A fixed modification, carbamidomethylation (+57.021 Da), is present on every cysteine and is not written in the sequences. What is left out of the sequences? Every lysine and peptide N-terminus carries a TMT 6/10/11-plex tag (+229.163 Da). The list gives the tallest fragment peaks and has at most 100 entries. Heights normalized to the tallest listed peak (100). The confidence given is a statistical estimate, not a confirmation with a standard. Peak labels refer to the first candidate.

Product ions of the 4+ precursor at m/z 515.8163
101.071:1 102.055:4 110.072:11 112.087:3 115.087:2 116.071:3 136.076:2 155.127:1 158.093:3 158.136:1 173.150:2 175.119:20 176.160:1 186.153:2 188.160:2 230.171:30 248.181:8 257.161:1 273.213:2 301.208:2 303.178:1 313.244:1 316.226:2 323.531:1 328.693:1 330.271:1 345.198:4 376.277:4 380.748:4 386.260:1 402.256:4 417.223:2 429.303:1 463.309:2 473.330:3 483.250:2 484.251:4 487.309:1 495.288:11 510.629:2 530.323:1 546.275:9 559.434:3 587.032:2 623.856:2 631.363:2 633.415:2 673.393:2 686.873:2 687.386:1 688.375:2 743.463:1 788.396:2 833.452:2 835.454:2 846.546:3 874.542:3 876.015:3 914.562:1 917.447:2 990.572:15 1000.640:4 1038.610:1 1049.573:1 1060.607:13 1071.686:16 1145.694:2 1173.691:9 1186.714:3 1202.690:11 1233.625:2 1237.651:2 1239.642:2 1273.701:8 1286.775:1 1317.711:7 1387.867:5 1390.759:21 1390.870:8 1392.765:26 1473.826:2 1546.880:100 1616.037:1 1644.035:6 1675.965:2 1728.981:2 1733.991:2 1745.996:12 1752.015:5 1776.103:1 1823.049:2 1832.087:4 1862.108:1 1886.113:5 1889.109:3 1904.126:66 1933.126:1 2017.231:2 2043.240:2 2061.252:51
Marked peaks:
101.07: immonium Q
102.06: immonium E
112.09: immonium R-NH3
158.09: y1-NH3
175.12: y1
230.17: cleaved tag
303.18: y2
417.22: y3
495.29: b5^2
559.43: a1
846.55: a4
874.54: b4
1000.64: y6
1060.61: b6
1071.69: y7
1145.69: a7
1173.69: b7
1186.71: y8
1286.78: b8
1473.83: y11
1616.04: a9
1644.04: b9
Possible identities:
1. KGTEDALLKNQR (0.99)
Modifications: only the fixed ones | Monoisotopic mass: 2059.2358 Da | Share of listed intensity explained: 22% | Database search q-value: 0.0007 | Organism: Homo sapiens | Precursor neutral mass: 2059.236 Da | Order taken from the database: G2-E4

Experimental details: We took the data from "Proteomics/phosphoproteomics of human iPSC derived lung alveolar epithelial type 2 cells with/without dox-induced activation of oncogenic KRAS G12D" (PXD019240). The sample under study is from Homo sapiens. Sample conditions: strain: iPSC line with NKX2-1 GFP and SFTPC tdTomato reporters; material: iPSC-derived alveolar epithelial type 2 cells; genotype: doxycycline-inducible KRAS G12D in AAVS1; extract: whole proteome; tmt mix: doxycycline vs vehicle. Digestion of the proteins employed trypsin. Acquisition was done on Q Exactive HF-X. The peak lists were processed by MaxQuant, which moves fragments of known charge to their 1+ m/z.